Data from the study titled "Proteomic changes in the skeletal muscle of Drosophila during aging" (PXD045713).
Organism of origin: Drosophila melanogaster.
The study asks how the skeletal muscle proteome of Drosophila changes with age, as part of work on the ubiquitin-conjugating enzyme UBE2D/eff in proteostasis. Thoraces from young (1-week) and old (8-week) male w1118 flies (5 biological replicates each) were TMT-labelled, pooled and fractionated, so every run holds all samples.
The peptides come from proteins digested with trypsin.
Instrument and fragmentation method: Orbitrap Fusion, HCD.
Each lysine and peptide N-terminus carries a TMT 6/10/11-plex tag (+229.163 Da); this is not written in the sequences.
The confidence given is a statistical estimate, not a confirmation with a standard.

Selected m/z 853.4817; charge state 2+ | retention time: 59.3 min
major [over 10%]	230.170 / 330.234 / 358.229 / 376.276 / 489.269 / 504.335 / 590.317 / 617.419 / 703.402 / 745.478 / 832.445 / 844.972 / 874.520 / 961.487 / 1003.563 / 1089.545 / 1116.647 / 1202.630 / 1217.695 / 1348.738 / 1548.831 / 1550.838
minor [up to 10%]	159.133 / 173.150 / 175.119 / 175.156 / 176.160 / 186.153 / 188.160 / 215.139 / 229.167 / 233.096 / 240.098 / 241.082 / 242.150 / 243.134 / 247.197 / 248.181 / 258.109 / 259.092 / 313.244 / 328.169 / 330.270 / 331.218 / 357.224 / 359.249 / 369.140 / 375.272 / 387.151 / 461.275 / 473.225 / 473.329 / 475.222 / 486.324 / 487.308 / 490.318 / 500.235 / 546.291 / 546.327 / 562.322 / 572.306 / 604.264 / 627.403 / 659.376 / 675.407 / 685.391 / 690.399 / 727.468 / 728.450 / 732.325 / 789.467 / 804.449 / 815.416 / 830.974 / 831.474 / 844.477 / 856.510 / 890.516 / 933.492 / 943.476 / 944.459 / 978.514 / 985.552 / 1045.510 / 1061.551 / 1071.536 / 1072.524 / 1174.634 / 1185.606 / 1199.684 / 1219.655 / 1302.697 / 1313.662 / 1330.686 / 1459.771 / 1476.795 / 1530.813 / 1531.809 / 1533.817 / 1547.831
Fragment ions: {"215.139": "internal TI", "230.170": "intact tag", "233.096": "internal MT", "240.098": "internal EQ-H2O", "241.082": "internal EE-H2O", "242.150": "internal QL", "243.134": "internal IE", "258.109": "internal EQ", "259.092": "internal EE", "330.234": "a1", "358.229": "b1", "359.249": "y1-NH3", "369.140": "internal EEQ-H2O", "376.276": "y1", "387.151": "internal EEQ", "461.275": "a2", "473.225": "internal TIEE", "475.222": "internal MTIE", "486.324": "y2-H2O", "487.308": "y2-NH3", "489.269": "b2", "500.235": "internal IEEQ", "504.335": "y2", "562.322": "a3", "572.306": "b3-H2O", "590.317": "b3", "617.419": "y3", "675.407": "a4", "685.391": "b4-H2O", "703.402": "b4", "727.468": "y4-H2O", "728.450": "y4-NH3", "745.478": "y4", "804.449": "a5", "815.416": "b5-NH3", "832.445": "b5", "844.477": "precursor-H2O^2", "844.972": "precursor-NH3^2", "856.510": "y5-H2O", "874.520": "y5", "933.492": "a6", "943.476": "b6-H2O", "944.459": "b6-NH3", "961.487": "b6", "985.552": "y6-H2O", "1003.563": "y6", "1061.551": "a7", "1071.536": "b7-H2O", "1072.524": "b7-NH3", "1089.545": "b7", "1116.647": "y7", "1174.634": "a8", "1185.606": "b8-NH3", "1199.684": "y8-H2O", "1202.630": "b8", "1217.695": "y8", "1302.697": "a9", "1313.662": "b9-NH3", "1330.686": "b9", "1348.738": "y9"}
Possible peptides:
1. QMTIEEQLQK [0.99]
PTMs: only the fixed ones; Molecular formula: C68[13C]8H130N16[15N]2O23S; Monoisotopic mass: 1704.9486 Da; Precursor error: +0.1 ppm; Share of listed intensity explained: 83%; Backbone bonds with an ion: 9 of 9; From protein: Sarcomere length short, isoform B (sals, Q9VGN4); Location: 483-492; Species: Drosophila melanogaster; Neutral mass: 1704.949 Da